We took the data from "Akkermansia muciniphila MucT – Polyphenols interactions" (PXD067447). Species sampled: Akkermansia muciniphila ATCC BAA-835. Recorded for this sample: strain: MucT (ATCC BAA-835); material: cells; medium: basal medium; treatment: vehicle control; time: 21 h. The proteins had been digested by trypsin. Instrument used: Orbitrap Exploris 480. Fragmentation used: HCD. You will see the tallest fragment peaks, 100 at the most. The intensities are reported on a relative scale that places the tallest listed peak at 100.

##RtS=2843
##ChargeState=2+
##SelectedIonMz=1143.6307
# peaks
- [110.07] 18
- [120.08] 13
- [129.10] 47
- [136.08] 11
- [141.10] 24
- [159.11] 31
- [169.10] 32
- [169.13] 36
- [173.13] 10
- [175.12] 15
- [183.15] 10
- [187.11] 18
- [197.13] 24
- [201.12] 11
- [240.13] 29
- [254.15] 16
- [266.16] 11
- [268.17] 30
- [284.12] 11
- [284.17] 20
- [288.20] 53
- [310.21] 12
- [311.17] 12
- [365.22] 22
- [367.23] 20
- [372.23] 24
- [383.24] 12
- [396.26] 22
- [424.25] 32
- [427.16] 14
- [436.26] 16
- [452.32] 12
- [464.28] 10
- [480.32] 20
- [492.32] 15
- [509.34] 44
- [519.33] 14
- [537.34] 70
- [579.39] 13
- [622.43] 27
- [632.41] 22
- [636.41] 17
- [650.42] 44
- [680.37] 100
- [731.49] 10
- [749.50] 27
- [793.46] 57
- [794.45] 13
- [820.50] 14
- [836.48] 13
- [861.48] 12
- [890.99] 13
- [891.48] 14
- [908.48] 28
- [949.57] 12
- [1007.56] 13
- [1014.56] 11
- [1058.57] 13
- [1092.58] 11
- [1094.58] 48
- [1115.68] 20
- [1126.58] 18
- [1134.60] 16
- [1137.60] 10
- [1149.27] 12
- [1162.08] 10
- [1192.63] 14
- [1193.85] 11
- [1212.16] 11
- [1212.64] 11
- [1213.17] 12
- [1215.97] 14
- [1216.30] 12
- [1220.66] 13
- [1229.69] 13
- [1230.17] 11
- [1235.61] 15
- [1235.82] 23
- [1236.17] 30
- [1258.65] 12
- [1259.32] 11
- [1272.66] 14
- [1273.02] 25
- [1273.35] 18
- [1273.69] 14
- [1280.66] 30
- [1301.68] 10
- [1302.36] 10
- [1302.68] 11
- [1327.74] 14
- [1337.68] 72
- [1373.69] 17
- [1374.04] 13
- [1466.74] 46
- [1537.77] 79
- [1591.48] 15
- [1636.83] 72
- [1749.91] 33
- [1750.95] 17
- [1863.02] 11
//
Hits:
#1 GLGPVLIVAEGWSVDLPAEVHK [secure, 99%]
Mods: none
Elemental formula: C106H168N26O30
Precursor error: +2.1 ppm
Cleavages seen: 15 of 21
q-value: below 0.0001
Precursor neutral mass: 2285.247 Da
Peak assignments: 110.07 -> immonium H, 129.10 -> y1-H2O, 141.10 -> int(PA-CO), 159.11 -> int(SV-CO), 169.10 -> int(PA), 169.13 -> int(PV-CO), 187.11 -> int(SV), 197.13 -> int(PV), 254.15 -> int(GPV), 268.17 -> int(LGP), 284.17 -> y2, 310.21 -> int(PVL), 367.23 -> int(LGPV), 383.24 -> y3, 396.26 -> a5, 424.25 -> b5, 509.34 -> a6, 519.33 -> b6-H2O, 537.34 -> b6, 622.43 -> a7, 632.41 -> b7-H2O, 650.42 -> b7, 680.37 -> y6, 731.49 -> b8-H2O, 749.50 -> b8, 793.46 -> y7, 908.48 -> y8, 949.57 -> b10, 1007.56 -> y9, 1058.57 -> y20++, 1094.58 -> y10, 1280.66 -> y11, 1337.68 -> y12, 1466.74 -> y13, 1537.77 -> y14, 1636.83 -> y15, 1749.91 -> y16, 1863.02 -> y17